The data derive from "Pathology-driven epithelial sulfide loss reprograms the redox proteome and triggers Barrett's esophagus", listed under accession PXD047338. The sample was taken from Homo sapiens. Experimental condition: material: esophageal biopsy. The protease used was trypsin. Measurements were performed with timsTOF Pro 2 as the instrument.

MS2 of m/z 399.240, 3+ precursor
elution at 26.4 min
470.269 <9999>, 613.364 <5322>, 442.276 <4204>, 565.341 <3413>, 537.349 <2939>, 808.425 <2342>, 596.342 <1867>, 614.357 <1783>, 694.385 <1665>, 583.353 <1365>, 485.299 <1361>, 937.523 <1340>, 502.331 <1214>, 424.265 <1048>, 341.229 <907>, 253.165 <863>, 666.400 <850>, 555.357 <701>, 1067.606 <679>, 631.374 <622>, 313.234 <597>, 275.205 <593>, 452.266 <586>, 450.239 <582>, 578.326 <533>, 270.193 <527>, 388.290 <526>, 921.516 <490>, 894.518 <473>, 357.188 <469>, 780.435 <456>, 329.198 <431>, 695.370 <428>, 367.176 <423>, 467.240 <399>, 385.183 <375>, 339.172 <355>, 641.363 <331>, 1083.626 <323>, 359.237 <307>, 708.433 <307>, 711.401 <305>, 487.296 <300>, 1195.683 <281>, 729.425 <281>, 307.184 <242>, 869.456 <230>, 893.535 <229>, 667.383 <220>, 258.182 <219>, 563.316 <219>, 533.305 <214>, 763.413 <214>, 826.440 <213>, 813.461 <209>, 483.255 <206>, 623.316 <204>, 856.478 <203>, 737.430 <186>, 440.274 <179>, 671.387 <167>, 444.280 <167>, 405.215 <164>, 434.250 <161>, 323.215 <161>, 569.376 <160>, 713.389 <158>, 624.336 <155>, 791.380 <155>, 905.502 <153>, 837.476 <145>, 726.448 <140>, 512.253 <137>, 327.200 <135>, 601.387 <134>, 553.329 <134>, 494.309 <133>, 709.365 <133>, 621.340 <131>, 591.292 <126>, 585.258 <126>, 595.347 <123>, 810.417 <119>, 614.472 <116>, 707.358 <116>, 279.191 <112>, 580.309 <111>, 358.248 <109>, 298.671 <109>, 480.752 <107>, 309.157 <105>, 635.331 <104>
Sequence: LRAEIE(-h2o)NIKK (good)
Elemental formula: C53H94N16O15
Theoretical neutral mass: 1194.7085 Da
Backbone bonds with an ion: 7 of 9
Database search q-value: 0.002
Observed mass: 1194.698 Da
Matched peaks: b4 470.269, y5 613.364, a4 442.276, b5-H2O 565.341, b7 808.425, y5-NH3 596.342, b6 694.385, b5 583.353, y4-NH3 485.299, y4 502.331, b3 341.229, b2-NH3 253.165, a5 555.357, a3 313.234, y2 275.205, b4-H2O 452.266, b2 270.193, y3 388.290, b8 921.516, internal RAE 357.188, a7 780.435, y6-H2O 708.433, y5 2+ 307.184, y2-NH3 258.182, y9-NH3 2+ 533.305, b3-H2O 323.215, y7-H2O 837.476, y6 726.448, y5-H2O 595.347, y5-NH3 2+ 298.671